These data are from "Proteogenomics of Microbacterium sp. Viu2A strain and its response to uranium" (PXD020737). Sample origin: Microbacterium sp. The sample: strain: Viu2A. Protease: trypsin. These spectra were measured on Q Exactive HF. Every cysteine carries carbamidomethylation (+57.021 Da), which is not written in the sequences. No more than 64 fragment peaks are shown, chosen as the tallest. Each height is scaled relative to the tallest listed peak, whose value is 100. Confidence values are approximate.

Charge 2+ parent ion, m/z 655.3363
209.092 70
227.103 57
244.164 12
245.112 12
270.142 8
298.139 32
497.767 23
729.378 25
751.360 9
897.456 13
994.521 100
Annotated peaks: {"227.103": "b2-H2O", "244.164": "y2", "245.112": "b2", "270.142": "internal TAP", "298.139": "b3-H2O", "497.767": "y10++", "729.378": "y7", "897.456": "y9", "994.521": "y10"}
Suggested sequence: [+42.0106]-TTAPPAPASTEPK
How sure: 90%
Formula: C57H92N14O21; Precursor error: +1.5 ppm; Explained intensity: 78%; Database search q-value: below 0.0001; Neutral mass: 1308.658 Da; Stretches of unproven order: T1-T2, P5-A6, P7-E11, P12-K13